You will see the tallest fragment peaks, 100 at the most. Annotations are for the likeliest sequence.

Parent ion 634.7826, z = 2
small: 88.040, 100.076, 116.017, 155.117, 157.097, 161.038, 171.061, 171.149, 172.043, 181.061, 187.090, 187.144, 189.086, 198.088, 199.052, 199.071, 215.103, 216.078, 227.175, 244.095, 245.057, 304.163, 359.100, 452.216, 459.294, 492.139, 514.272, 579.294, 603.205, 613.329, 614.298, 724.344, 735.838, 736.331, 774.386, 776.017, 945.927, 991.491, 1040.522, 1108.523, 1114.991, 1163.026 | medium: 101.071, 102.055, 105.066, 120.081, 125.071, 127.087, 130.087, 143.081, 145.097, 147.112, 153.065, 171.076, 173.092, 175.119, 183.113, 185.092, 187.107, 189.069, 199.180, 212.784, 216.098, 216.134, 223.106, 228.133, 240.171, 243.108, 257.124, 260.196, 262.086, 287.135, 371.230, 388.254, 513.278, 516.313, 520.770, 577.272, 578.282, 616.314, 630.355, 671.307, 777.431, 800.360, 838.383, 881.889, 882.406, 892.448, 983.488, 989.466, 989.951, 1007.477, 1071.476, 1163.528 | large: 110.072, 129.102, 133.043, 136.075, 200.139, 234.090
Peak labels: 88.04 (Imm-D), 101.07 (Imm-Q), 120.08 (Imm-F), 129.10 (y1-18), 130.09 (y1-17), 133.04 (a1), 147.11 (y1), 234.09 (a2), 243.11 (internal NGA), 257.12 (internal GAQ), 260.20 (y2), 262.09 (b2), 359.10 (b3-18), 371.23 (y3-17), 388.25 (y3), 459.29 (y4), 492.14 (b4), 516.31 (y5), 613.33 (y6-17), 630.36 (y6), 777.43 (y7), 892.45 (y8), 989.47 (y9-18), 1007.48 (y9), 1108.52 (y10)
Candidates:
1. C[+57.0215]TDDFNGAQLK (99%)
Modifications: carbamidomethylation on C1
Chemical formula: C52H81N15O20S
Calculated monoisotopic mass: 1267.5503 Da
Share of listed intensity explained: 35%
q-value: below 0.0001
From protein: AAA+ ATPase domain-containing protein (DPMN_110236, A0A9D4KC81)
Residues: 182-192
Precursor neutral mass: 1267.551 Da

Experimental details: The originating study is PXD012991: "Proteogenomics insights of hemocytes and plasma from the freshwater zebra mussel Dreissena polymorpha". The sample was prepared from Dreissena polymorpha. Peptides were generated by digestion with trypsin. For these measurements the instrument was Q Exactive.